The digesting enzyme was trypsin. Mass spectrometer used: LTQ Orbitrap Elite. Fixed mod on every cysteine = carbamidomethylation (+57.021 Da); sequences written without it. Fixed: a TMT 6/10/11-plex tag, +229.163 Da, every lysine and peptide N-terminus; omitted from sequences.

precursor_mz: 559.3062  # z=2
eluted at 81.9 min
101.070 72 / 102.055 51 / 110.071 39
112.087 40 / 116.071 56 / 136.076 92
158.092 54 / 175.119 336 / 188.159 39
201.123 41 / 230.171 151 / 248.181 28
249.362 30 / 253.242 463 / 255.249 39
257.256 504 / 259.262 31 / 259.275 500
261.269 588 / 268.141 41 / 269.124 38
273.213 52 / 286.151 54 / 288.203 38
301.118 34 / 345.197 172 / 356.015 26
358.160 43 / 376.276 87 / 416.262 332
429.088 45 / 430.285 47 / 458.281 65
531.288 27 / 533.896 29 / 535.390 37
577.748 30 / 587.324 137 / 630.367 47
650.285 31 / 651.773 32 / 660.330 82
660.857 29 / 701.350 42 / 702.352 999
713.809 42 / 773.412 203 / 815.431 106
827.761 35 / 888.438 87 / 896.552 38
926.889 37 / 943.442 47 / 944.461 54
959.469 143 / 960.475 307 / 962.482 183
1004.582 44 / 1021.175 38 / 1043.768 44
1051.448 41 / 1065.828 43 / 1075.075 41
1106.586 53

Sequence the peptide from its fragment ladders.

Converting the precursor at m/z 559.3062 (2+) to neutral mass gives 1116.598 Da.

y ions read from the C-terminal end; the starting point is water plus a proton (19.018):
y1 175.119: +156.101 = R
y3 416.262: +241.143 = possibly L/I + Q
y4 531.288: +115.026 = D
y5 660.330: +129.042 = E
y6 773.412: +113.082 = L/I
Intact peptide (MH+) less the final y ion: 344.19 = D with the terminal +229.16

b series, read from the N-terminus, beginning at a proton (1.007):
b1 345.197: +344.190 = D with the terminal +229.16
b2 458.281: +113.084 = L/I
b3 587.324: +129.043 = E
b4 702.352: +115.028 = D
b5 815.431: +113.079 = L/I
MH+ minus water minus the last b ion: 284.16 = possibly Q + R

b 815.431 plus y 175.119 differs from the neutral mass plus two protons by 128.06 = Q

We match the spectrum to DIEDLQR, calculated mass 1116.598 Da. The ladders do not distinguish L from I.

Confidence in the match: 0.99
Interpreted peaks: {"175.119": "y1", "416.262": "y3", "531.288": "y4", "660.330": "y5", "773.412": "y6", "345.197": "b1", "458.281": "b2", "587.324": "b3", "702.352": "b4", "815.431": "b5", "158.092": "y1-NH3", "286.151": "y2-NH3", "430.285": "a2", "358.160": "IED internal", "101.070": "immonium Q", "102.055": "immonium E", "112.087": "immonium R-NH3", "230.171": "intact tag"}